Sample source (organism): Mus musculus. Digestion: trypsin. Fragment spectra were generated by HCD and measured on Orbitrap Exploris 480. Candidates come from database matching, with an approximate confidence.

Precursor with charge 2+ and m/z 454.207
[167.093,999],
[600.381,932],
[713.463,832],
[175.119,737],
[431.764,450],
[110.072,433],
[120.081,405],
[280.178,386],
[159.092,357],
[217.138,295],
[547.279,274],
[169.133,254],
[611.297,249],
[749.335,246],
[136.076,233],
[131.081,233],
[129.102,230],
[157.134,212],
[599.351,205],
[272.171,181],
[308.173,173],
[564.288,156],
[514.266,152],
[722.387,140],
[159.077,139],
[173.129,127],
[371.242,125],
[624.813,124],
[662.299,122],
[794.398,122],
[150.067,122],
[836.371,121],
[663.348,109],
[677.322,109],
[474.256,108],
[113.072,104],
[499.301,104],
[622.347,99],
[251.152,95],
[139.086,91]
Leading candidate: ASSDWWR [almost certain]
Elemental formula: C41H54N12O12
Calculated monoisotopic mass: 906.3984 Da
Measured neutral mass: 906.399 Da
What each peak is: 175.119 -> y1, 159.092 -> Imm-W, 547.279 -> y3, 749.335 -> y5, 131.081 -> a2, 159.077 -> b2, 836.371 -> y6